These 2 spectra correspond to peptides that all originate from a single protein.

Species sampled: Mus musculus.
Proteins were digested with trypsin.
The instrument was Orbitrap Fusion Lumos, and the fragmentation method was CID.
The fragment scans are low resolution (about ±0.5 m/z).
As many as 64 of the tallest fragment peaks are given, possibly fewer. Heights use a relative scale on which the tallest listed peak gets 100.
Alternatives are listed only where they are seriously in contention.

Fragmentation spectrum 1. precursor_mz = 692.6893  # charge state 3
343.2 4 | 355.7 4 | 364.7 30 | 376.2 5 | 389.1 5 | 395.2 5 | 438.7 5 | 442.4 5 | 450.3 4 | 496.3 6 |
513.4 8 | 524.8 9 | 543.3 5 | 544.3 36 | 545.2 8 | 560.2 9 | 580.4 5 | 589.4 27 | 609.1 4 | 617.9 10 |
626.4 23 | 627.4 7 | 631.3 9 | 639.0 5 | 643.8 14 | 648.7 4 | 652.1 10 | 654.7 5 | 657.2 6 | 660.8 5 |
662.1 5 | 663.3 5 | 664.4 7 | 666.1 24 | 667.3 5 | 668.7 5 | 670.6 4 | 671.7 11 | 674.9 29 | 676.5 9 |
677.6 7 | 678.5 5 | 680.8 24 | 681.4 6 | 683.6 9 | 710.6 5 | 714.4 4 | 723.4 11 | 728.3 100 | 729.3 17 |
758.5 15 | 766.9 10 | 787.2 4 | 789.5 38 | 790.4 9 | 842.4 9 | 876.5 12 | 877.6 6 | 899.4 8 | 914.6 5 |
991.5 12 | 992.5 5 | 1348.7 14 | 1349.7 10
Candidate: [TMT6plex]-IVALYSDGEGNPSPSQGR (99%)
Peak annotations:
343.2 → b1
364.7 → y7²⁺
442.4 → b2
450.3 → y9²⁺
513.4 → b3
524.8 → b8²⁺
543.3 → y11²⁺
544.3 → y5
545.2 → y5 M+1
580.4 → b9-H2O²⁺
589.4 → b9²⁺
617.9 → b10²⁺
626.4 → b4
627.4 → b4 M+1
631.3 → y6
666.1 → b11-H2O²⁺
674.9 → b11²⁺
714.4 → b12-H2O²⁺
723.4 → b12²⁺
728.3 → y7
729.3 → y7 M+1
766.9 → b13²⁺
789.5 → b5
790.4 → b5 M+1
842.4 → y8
876.5 → b6
877.6 → b6 M+1
899.4 → y9
991.5 → b7
992.5 → b7 M+1
1348.7 → b11
1349.7 → b11 M+1

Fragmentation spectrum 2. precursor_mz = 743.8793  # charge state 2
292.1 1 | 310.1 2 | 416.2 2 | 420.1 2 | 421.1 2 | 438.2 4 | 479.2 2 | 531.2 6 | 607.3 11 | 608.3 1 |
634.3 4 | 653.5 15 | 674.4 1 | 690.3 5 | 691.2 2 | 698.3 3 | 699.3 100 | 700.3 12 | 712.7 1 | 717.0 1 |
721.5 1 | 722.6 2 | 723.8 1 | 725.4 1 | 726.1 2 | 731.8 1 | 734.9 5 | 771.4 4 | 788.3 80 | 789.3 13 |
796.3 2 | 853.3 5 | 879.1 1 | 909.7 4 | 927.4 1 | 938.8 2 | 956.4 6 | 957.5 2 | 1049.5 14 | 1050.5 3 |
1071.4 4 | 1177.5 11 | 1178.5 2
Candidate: [TMT6plex]-WDPAPGPVQQY (99%)
Peak annotations:
310.1 → y2
416.2 → b1
420.1 → y3-H2O
421.1 → y3-NH3
438.2 → y3
531.2 → b2
634.3 → y5
699.3 → b4
700.3 → b4 M+1
734.9 → precursor-H2O²⁺
771.4 → y7-NH3
788.3 → y7
789.3 → y7 M+1
853.3 → b6
956.4 → y9
957.5 → y9 M+1
1049.5 → b8
1050.5 → b8 M+1
1071.4 → y10
1177.5 → b9
1178.5 → b9 M+1

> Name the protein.
Collagen alpha-1(XII) chain (Col12a1, Q60847).